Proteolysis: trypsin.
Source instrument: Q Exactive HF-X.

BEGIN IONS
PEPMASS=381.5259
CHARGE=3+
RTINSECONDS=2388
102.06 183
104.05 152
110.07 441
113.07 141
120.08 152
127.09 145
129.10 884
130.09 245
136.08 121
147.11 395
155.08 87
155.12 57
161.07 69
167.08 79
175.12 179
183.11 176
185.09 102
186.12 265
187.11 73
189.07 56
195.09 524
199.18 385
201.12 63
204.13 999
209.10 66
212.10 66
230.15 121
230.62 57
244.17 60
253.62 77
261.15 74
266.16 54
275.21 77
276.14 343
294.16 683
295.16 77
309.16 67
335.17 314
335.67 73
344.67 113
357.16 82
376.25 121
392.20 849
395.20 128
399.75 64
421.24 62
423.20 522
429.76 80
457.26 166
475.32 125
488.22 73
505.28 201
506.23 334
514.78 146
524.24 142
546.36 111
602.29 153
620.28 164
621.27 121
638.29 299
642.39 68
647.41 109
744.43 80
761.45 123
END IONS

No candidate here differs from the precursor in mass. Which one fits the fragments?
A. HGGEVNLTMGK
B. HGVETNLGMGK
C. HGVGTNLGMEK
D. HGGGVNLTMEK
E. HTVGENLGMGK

HGVETNLGMGK, option B. The matched b and y ions number 4 for A, 11 for B, 3 for C, 2 for D and 8 for E.

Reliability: very high
Explained peaks: 147.11 -> y1, 204.13 -> y2, 335.17 -> y3, 392.20 -> y4, 505.28 -> y5, 195.09 -> b2, 294.16 -> b3, 423.20 -> b4, 212.10 -> b4(2+), 524.24 -> b5, 638.29 -> b6, 129.10 -> y1-H2O, 130.09 -> y1-NH3, 186.12 -> y2-H2O, 187.11 -> y2-NH3, 602.29 -> y6-NH3, 276.14 -> b3-H2O, 506.23 -> b5-H2O, 253.62 -> b5-H2O(2+), 620.28 -> b6-H2O, 621.27 -> b6-NH3, 266.16 -> a3, 395.20 -> a4, 161.07 -> internal GM-CO, 189.07 -> internal GM, 102.06 -> immonium E, 104.05 -> immonium M, 110.07 -> immonium H
Another precursor seems to contribute: LIGPNTAVTKK (3+, m/z 381.24): 275.21 -> y2, 376.25 -> y3, 475.32 -> y4, 546.36 -> y5, 647.41 -> y6, 761.45 -> y7